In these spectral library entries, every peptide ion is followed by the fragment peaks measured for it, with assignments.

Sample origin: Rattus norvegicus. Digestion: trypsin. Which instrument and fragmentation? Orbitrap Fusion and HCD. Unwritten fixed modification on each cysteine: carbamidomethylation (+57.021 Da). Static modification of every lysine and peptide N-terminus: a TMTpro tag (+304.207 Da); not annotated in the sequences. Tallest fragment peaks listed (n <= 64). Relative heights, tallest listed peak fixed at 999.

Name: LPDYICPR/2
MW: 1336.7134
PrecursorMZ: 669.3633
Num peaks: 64
136.076 105 immonium Y
140.082 46
156.077 908
158.092 48 y1-NH3
173.501 65
175.119 136 y1
198.124 69
212.139 44
213.087 106
226.119 470
230.170 177
233.180 62
251.150 103
255.145 292 y2-NH3
269.161 396
272.172 275 y2
304.230 52
305.214 320 tag ion
323.225 54
324.167 56
337.711 74
339.203 255
362.236 116
366.222 173
376.150 239 int(PDY)
380.193 46
390.304 284 a1
398.150 51
404.247 57
415.176 228 y3-NH3
418.298 611 b1
432.202 81 y3
442.273 70
447.325 65
451.320 149
459.235 63
461.239 64
471.292 51
475.320 188
489.234 112 int(PDYI)
494.272 297
545.286 48 y4
546.357 228
621.270 47
630.378 234 b3
649.265 71 int(PDYIC)
674.415 192
708.349 999 y5
717.383 64
731.437 718
793.441 189 b4
816.526 194
844.521 518
903.403 45 y7-NH3
906.525 79 b5
920.429 420 y7
1069.631 67
1160.557 49
1165.577 61
1176.581 70
1177.583 347
1180.592 268
1181.597 312
1182.601 430
How sure: high, 99%